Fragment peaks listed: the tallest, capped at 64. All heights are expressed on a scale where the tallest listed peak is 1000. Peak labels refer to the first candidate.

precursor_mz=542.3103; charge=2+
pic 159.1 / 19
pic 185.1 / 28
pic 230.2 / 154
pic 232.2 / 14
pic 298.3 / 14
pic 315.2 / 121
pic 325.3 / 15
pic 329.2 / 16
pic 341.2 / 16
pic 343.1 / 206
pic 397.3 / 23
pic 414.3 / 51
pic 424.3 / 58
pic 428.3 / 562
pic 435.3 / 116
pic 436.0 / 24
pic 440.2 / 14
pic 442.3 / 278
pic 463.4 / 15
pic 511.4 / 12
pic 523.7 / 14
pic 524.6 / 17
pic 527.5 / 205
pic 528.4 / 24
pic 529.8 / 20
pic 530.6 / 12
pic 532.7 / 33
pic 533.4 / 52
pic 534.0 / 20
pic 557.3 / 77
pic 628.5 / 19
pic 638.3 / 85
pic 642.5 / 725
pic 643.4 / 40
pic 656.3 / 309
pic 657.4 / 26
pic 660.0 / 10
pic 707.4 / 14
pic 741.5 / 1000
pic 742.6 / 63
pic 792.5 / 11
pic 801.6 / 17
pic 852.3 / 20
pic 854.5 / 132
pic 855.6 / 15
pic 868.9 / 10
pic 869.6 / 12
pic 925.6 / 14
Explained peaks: 230.2: b3; 232.2: y2; 315.2: a4; 343.1: b4; 414.3: a5; 424.3: b5-H2O; 428.3: y4; 442.3: b5; 527.5: y5; 528.4: y5 M+1; 533.4: precursor-H2O^2; 557.3: b6; 638.3: b7-H2O; 642.5: y6; 643.4: y6 M+1; 656.3: b7; 657.4: b7 M+1; 741.5: y7; 742.6: y7 M+1; 854.5: y8; 855.6: y8 M+1
Candidate sequences:
1) TGAIVDVPVGR, probability 0.99
Modifications: none
Monoisotopic mass: 1082.6084 Da
Precursor error: -2.2 ppm
Bond coverage: 6 of 10
Measured neutral mass: 1082.606 Da

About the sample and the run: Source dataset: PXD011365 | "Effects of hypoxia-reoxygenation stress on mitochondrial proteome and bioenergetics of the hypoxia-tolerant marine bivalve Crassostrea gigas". The specimen is from Magallana gigas. Sample details: material: gill mitochondria. Cleavage enzyme: trypsin. For these spectra the fragmentation method was CID. Fragment masses are of low resolution, good to about 0.5 m/z.